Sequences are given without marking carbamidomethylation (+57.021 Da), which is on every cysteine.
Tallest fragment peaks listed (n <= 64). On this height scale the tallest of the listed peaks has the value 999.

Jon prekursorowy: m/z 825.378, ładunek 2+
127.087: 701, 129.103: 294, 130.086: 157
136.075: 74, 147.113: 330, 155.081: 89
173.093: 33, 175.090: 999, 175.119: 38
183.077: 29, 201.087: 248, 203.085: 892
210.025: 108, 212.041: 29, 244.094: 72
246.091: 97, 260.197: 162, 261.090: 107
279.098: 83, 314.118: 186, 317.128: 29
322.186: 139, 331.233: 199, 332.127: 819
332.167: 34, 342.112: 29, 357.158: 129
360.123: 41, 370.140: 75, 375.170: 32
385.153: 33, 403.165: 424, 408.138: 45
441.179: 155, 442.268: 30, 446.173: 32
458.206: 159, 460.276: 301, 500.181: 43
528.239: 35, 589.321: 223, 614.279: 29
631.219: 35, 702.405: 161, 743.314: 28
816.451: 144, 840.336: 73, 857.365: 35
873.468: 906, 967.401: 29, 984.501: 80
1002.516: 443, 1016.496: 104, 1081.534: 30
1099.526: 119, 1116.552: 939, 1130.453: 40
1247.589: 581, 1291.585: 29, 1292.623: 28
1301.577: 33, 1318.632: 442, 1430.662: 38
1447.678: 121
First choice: AMEAMNEGNLEEAIK, probability 99%
Modified residues: none; Formula: C67H112N18O26S2; Theoretical neutral mass: 1648.7437 Da; Bonds covered: 13 of 14; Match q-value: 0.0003; From protein: Hsp70-interacting protein N-terminal domain-containing protein (NEMVEDRAFT_v1g79755, A7RFM8); Protein positions: 114-128; Species: Nematostella vectensis
Interpreted peaks: 175.090 a2, 1116.552 y10, 873.468 y8, 203.085 b2, 332.127 b3, 1247.589 y11, 1002.516 y9, 1318.632 y12, 403.165 b4, 147.113 y1, 460.276 y4, 129.103 y1-H2O, 201.087 internal EA, 589.321 y5, 331.233 y3, 314.118 b3-H2O, 260.197 y2, 702.405 y6, 130.086 y1-NH3, 816.451 y7, 1447.678 y13, 1099.526 y10-NH3, 261.090 internal ME, 246.091 internal MN, 984.501 y9-H2O, 244.094 internal NE, 631.219 b6-NH3, 173.093 internal EA-CO, 385.153 b4-H2O, 375.170 a4, 446.173 internal EAMN, 442.268 y4-H2O, 183.077 internal EA-H2O, 317.128 internal AMN

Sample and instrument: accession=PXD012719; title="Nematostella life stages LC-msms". Source species: Nematostella vectensis. Enzyme used for proteolysis: trypsin. Analysis was carried out on Q Exactive. The software merged each recognised isotope cluster into one peak at charge 1.